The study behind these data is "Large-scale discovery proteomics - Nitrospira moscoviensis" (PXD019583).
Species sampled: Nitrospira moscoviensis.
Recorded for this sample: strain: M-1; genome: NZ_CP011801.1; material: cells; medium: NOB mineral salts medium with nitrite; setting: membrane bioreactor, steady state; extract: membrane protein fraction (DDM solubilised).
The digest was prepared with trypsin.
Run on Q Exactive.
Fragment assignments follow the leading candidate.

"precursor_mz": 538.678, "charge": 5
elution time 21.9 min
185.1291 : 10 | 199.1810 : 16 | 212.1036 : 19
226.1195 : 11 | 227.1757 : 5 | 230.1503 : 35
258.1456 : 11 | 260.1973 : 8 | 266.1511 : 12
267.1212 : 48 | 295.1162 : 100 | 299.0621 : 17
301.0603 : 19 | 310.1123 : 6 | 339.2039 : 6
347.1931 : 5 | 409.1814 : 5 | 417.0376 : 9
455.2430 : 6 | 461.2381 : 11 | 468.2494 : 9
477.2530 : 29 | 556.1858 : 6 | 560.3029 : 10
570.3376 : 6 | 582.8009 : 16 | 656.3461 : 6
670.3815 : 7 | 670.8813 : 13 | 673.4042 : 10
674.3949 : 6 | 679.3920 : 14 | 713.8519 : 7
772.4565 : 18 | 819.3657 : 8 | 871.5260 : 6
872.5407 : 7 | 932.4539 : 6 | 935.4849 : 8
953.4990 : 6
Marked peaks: no assignments
Interpretation: no reliable match
Neutral mass: 2688.354 Da